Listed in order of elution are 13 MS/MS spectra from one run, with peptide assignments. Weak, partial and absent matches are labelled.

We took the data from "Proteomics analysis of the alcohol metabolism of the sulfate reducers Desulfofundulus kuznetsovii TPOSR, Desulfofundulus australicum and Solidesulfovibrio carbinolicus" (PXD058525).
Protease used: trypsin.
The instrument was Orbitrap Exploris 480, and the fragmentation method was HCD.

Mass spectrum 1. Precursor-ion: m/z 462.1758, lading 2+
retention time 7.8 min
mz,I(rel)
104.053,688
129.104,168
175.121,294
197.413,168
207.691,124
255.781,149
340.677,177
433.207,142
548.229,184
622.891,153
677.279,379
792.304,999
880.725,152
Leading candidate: MDEDEER
Estimated probability: 0.98
Mods: none; Molecular formula: C34H54N10O18S; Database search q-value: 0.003; Protein: DNA helicase UvrD (C3Y92_02920, A0A4P6HH00)
Matched peaks: immonium M (104.05) | y1 (175.12) | y3 (433.21) | y4 (548.23) | y5 (677.28) | y6 (792.30)

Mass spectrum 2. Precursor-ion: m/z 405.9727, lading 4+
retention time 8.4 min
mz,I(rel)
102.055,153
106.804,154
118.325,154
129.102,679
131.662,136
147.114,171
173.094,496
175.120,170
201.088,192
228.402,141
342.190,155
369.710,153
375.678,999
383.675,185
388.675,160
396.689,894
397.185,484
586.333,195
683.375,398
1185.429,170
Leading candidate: not identified

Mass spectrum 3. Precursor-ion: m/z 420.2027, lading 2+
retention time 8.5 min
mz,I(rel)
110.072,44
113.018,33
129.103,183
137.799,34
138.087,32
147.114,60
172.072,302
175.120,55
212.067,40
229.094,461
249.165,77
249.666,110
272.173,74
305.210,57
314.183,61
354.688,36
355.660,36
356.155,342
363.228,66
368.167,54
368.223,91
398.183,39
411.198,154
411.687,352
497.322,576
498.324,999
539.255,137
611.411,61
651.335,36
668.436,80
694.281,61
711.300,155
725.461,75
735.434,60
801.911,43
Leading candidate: unknown

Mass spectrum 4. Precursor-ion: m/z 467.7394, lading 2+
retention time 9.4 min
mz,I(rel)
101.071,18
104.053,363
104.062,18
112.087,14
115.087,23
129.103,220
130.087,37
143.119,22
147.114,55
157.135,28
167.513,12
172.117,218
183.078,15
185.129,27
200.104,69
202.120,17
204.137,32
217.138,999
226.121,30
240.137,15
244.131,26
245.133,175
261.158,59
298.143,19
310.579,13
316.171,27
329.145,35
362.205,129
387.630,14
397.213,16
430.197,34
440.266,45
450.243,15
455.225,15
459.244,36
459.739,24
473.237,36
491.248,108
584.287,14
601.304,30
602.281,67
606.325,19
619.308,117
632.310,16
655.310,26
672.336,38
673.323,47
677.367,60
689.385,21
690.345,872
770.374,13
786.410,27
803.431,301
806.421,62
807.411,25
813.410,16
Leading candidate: unidentified

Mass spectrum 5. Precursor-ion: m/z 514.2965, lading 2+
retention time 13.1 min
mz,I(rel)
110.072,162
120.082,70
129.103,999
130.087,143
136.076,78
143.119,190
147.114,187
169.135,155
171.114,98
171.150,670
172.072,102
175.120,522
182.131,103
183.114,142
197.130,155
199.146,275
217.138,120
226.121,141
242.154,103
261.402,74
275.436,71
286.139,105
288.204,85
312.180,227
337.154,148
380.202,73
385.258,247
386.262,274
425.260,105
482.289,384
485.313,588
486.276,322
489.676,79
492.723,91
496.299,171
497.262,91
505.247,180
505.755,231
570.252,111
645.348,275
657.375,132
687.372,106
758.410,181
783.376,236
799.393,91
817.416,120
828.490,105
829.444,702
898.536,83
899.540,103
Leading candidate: VVAASDPQIK
Estimated probability: 0.90
Mods: none; Molecular formula: C45H78N12O15; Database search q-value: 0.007; Protein: Ferritin (C3Y92_07775, A0A4V0YQQ6)
Matched peaks: y1-H2O (129.10) | y1-NH3 (130.09) | y1 (147.11) | a2 (171.15) | b2 (199.15) | VAA internal (242.15) | y4 (485.31) | y6 (687.37) | y7 (758.41) | y8 (829.44)

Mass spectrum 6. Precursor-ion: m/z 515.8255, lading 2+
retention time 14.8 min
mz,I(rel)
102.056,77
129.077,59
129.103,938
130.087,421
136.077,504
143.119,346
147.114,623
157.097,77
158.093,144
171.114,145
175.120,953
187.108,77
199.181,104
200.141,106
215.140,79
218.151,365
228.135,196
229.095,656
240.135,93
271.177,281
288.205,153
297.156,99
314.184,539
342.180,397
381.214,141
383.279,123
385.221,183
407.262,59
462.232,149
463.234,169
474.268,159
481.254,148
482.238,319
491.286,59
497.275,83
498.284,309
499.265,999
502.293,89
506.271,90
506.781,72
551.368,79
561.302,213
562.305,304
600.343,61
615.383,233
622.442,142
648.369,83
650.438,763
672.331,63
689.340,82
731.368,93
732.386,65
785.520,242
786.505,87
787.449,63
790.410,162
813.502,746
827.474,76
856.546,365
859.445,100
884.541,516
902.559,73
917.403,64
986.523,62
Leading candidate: IIRPAVYAK
Estimated probability: 0.85
Mods: none; Molecular formula: C49H83N13O11; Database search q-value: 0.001; Protein: Cytidyltransferase (C3Y92_20335, A0A4V0YRF5)
Matched peaks: y1-H2O (129.10) | y1-NH3 (130.09) | immonium Y (136.08) | y1 (147.11) | a2 (199.18) | y2-H2O (200.14) | y2 (218.15) | y3 (381.21) | b3 (383.28) | b5 (551.37) | a6 (622.44) | y6 (648.37) | b6 (650.44) | y7-NH3 (787.45) | b7 (813.50) | a8 (856.55) | b8 (884.54)

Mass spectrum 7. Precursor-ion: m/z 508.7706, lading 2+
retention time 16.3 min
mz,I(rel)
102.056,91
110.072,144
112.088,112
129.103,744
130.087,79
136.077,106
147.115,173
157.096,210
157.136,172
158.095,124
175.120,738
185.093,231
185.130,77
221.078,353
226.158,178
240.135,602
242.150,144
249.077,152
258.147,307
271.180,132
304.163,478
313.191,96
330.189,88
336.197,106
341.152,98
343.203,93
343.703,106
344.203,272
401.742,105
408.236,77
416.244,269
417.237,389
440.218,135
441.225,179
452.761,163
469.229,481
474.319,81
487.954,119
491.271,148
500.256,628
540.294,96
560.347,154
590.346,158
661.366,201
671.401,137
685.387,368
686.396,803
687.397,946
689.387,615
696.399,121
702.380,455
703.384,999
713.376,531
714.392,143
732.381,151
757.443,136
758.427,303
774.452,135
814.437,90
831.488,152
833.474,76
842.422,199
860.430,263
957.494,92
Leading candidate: RQWLEER
Estimated probability: 0.40
Matched peaks: immonium E (102.06) | immonium R-NH3 (112.09) | y1-NH3 (158.10) | y1 (175.12) | y2 (304.16) | p-NH3^2 (500.26) | b5 (713.38) | b6 (842.42) | y6 (860.43)

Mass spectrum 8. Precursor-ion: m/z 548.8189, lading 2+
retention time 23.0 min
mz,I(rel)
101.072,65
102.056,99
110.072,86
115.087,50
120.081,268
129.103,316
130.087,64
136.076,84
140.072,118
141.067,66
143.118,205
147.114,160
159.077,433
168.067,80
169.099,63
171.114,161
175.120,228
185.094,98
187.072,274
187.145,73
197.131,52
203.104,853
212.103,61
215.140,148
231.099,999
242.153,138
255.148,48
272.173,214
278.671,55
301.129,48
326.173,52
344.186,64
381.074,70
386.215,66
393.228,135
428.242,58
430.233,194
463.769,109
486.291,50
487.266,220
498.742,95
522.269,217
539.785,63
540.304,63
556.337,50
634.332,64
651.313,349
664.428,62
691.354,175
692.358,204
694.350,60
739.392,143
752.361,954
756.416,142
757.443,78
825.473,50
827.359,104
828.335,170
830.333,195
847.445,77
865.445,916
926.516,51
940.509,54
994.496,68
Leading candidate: IGGEIARQPR
Estimated probability: 0.45
Matched peaks: immonium Q (101.07) | immonium E (102.06) | a2 (143.12) | b2 (171.11) | y1 (175.12) | y2-NH3 (255.15) | y2 (272.17) | y8^2 (463.77) | p-NH3^2 (540.30) | y4 (556.34) | b8 (825.47) | y8 (926.52)
Apparently also in the isolation window: TELTEEAFR [z=2] - b2 (231.10) | b3 (344.19) | y3 (393.23) | y4 (522.27) | y5 (651.31) | y6 (752.36) | y7 (865.45) | y8 (994.50)

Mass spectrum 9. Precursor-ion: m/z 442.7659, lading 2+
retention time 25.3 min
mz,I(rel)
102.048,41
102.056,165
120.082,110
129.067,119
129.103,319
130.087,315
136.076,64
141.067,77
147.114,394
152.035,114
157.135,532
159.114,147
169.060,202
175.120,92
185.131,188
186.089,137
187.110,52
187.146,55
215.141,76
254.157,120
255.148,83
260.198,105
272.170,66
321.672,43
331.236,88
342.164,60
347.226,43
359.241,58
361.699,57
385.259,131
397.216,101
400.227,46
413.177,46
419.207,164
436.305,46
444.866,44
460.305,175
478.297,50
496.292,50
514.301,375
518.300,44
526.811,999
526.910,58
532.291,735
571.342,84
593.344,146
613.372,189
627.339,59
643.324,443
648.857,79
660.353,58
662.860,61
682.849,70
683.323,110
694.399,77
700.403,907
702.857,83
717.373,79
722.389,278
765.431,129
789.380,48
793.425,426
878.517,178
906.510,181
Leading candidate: ALSVELPR
Estimated probability: 0.95
Mods: none; Molecular formula: C39H69N11O12; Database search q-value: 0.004; Protein: NADH dehydrogenase (Quinone) subunit G (nuoG, A0A4V0YR27)
Matched peaks: immonium E (102.06) | a2 (157.14) | y1 (175.12) | b2 (185.13) | y2-NH3 (255.15) | y2 (272.17) | y3 (385.26) | y4-H2O (496.29) | y4 (514.30) | y5 (613.37) | y6 (700.40)

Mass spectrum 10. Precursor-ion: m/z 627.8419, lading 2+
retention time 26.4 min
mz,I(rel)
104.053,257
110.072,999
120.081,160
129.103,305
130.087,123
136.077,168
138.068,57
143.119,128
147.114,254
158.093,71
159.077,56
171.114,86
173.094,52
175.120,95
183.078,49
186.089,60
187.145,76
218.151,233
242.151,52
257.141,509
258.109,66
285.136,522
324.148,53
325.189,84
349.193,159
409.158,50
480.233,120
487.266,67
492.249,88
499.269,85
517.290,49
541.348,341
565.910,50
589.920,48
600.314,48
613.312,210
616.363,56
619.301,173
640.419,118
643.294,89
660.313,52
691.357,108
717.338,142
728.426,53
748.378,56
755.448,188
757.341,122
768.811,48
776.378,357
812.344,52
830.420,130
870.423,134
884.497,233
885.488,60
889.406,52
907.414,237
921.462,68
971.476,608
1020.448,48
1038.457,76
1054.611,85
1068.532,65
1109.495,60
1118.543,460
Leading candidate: EAGLEDVPVAVR
Estimated probability: 0.90
Mods: none; Molecular formula: C54H91N15O19; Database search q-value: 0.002; Protein: Phosphoenolpyruvate synthase (C3Y92_12885, A0A4P6HLI7)
Matched peaks: y1-NH3 (158.09) | a2 (173.09) | y1 (175.12) | b2-H2O (183.08) | b3 (258.11) | y5 (541.35) | y6 (640.42) | y7 (755.45) | y8 (884.50) | y10 (1054.61)
Apparently also in the isolation window: HFTINYMMAK [z=2] - y1 (147.11) | y2 (218.15) | b2 (285.14) | y3 (349.19) | y4 (480.23) | b4 (499.27) | b5 (613.31) | y5 (643.29) | y6 (757.34) | b6 (776.38) | y7 (870.42) | b7 (907.41) | y8 (971.48) | b8 (1038.46) | b9 (1109.50) | y9 (1118.54)

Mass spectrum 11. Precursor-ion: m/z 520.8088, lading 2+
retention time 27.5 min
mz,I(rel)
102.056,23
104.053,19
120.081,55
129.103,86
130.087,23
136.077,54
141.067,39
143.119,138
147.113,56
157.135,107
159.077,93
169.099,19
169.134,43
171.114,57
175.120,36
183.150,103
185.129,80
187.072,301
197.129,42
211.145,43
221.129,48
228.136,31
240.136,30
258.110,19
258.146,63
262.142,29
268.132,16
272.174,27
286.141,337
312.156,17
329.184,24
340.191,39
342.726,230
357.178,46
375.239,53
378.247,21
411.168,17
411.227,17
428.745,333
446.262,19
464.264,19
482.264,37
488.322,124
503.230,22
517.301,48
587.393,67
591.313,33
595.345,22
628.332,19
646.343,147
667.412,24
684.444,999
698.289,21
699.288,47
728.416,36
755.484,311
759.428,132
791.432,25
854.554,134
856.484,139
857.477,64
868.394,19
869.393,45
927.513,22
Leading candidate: GEVAPVLSLR
Estimated probability: 0.95
Mods: none; Molecular formula: C46H81N13O14; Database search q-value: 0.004; Protein: Chemotaxis protein CheA (C3Y92_11455, A0A4V0YQX3)
Matched peaks: immonium E (102.06) | VA-CO internal (143.12) | a2 (159.08) | AP internal (169.10) | PV-CO internal (169.13) | VA internal (171.11) | y1 (175.12) | b2 (187.07) | PV internal (197.13) | a3 (258.15) | b3-H2O (268.13) | b3 (286.14) | a4 (329.18) | y6^2 (342.73) | b4 (357.18) | y3 (375.24) | y7^2 (378.25) | y4 (488.32) | y5 (587.39) | y6-NH3 (667.41) | y6 (684.44) | y7 (755.48) | y8 (854.55)

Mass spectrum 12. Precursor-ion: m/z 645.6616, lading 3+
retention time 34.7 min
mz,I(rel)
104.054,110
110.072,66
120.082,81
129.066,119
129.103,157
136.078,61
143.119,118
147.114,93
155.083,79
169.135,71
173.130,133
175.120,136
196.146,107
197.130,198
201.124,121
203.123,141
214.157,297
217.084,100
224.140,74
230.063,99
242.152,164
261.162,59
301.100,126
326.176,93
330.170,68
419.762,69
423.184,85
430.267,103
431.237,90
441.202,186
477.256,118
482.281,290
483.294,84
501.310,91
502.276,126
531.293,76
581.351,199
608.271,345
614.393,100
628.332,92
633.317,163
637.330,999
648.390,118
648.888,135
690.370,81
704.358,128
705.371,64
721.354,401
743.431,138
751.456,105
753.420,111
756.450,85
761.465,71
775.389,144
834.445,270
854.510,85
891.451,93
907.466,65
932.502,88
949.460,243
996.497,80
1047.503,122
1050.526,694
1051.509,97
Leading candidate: GPFIDRETMLAAMAQAGR
Estimated probability: 0.90
Mods: none; Molecular formula: C82H135N25O25S2; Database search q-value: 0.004; Protein: rRNA adenine dimethylase (C3Y92_15380, A0A4P6HP59)
Matched peaks: immonium M (104.05) | immonium F (120.08) | b2 (155.08) | y1 (175.12) | y4 (431.24) | y5 (502.28) | y6 (633.32) | y7 (704.36) | y8 (775.39) | b9 (1047.50)

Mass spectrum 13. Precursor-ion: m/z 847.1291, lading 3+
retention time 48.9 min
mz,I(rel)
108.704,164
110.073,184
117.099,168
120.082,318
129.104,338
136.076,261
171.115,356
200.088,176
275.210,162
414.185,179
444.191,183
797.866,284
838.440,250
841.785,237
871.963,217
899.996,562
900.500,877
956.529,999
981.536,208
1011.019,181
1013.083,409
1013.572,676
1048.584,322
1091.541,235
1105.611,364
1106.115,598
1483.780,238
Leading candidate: TPMNAILGLTDVALRTELTPEQR
Estimated probability: 0.60
Matched peaks: a2 (171.12) | b4 (444.19) | y16^2 (900.00) | y16^2 isotope (900.50) | y17^2 (956.53) | y18^2 (1013.08) | y19^2 (1048.58) | y20^2 (1105.61) | y20^2 isotope (1106.12)